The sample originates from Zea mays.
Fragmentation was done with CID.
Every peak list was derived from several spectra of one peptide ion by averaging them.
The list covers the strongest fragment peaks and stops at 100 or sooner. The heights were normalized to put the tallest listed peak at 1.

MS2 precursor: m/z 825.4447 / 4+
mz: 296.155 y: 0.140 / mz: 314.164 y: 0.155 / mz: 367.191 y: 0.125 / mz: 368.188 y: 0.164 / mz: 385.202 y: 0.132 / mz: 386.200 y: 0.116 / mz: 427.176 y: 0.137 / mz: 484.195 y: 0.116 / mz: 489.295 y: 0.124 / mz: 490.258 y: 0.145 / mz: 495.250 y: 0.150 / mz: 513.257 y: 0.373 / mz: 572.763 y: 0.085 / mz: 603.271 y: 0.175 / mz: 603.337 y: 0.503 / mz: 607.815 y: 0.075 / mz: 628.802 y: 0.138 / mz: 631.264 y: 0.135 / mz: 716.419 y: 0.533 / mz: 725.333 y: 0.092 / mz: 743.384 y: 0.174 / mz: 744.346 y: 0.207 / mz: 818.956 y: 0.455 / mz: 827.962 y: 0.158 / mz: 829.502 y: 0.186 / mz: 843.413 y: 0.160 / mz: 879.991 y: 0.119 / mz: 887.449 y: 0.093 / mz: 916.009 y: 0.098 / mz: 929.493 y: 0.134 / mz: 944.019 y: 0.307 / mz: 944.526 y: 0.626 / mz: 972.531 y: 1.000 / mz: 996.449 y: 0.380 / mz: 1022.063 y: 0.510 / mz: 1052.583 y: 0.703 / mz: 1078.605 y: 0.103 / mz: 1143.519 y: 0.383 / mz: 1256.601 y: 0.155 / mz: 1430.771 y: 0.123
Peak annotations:
489.30 → y5
603.34 → y6
716.42 → y7
829.50 → y8
944.53 → y9
1430.77 → y13
879.99 → y16²⁺
944.02 → y18²⁺
972.53 → y19²⁺
1022.06 → y20²⁺
1078.61 → y21²⁺
929.49 → y27³⁺
314.16 → b3
385.20 → b4
513.26 → b5
725.33 → b7
996.45 → b10
1143.52 → b11
1256.60 → b12
827.96 → y15-NH3²⁺
296.16 → b3-H2O
367.19 → b4-H2O
495.25 → b5-H2O
368.19 → internal AAQP
427.18 → internal PDVD
484.20 → internal PDVDG
631.26 → internal PDVDGF
Best match: ELAAQPDVDGFLVGGASLKPEFIDIINAATVK
Assignment confidence: firm
Also possible: none found
Mods: none | Chemical formula: C150H240N36O47 | Share of listed intensity explained: 73% | Protein match: Triosephosphate isomerase, cytosolic (P12863) | Location: 220-251 | Species: Zea mays | Order not fixed by the main ion series: E1-A3, P6-D7, V8-G10, G15-A16, S17-K19, P20-I23, A28-K32